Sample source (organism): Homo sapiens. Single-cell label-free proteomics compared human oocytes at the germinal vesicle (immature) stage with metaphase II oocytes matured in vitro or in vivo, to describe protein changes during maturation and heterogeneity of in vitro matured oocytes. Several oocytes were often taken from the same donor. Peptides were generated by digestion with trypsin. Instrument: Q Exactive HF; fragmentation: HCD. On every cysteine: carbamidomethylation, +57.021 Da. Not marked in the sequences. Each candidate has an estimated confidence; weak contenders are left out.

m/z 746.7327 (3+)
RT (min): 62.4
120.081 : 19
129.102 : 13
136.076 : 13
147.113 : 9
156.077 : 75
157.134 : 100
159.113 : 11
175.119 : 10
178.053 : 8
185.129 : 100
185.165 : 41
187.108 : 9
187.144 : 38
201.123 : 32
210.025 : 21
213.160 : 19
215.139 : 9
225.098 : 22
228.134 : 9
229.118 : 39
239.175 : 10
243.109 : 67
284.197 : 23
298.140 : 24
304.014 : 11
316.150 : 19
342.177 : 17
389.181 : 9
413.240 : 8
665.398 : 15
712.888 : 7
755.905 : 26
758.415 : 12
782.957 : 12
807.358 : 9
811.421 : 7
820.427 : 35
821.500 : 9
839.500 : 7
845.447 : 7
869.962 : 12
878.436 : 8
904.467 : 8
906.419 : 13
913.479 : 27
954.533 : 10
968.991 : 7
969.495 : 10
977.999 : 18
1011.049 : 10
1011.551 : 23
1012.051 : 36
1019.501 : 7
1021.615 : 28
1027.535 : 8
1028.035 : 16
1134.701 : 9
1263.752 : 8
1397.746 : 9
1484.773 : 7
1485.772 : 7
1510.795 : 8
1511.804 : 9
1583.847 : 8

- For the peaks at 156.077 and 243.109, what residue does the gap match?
  Peak-to-peak difference 87.032; matches serine (S), residue mass 87.032.

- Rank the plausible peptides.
  AIVESVESCEISLRPLLVSH (confidence 99%)

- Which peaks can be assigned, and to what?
  156.077 -> y1; 157.134 -> a2; 159.113 -> internal SV-CO; 185.129 -> b2; 185.165 -> internal IV-CO; 187.108 -> internal SV; 201.123 -> internal IS; 213.160 -> internal IV; 225.098 -> y2-H2O; 228.134 -> y4²⁺; 229.118 -> internal VE; 243.109 -> y2; 284.197 -> b3; 298.140 -> internal VES-H2O; 316.150 -> internal VES; 342.177 -> y3; 413.240 -> b4; 665.398 -> y6; 755.905 -> y13²⁺; 811.421 -> y14-H2O²⁺; 820.427 -> y14²⁺; 821.500 -> y7; 869.962 -> y15²⁺; 904.467 -> y16-H2O²⁺; 913.479 -> y16²⁺; 968.991 -> y17-H2O²⁺; 969.495 -> y17-H2O²⁺ iso1; 977.999 -> y17²⁺; 1021.615 -> y9; 1027.535 -> y18²⁺; 1028.035 -> y18²⁺ iso1; 1134.701 -> y10; 1263.752 -> y11; 1510.795 -> y13; 1511.804 -> y13 iso1

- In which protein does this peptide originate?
  Actin-like protein 8 (ACTL8, Q9H568), residues 275 to 294.

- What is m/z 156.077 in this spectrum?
  m/z 156.077 = y1; the last residue (H), charge 1+.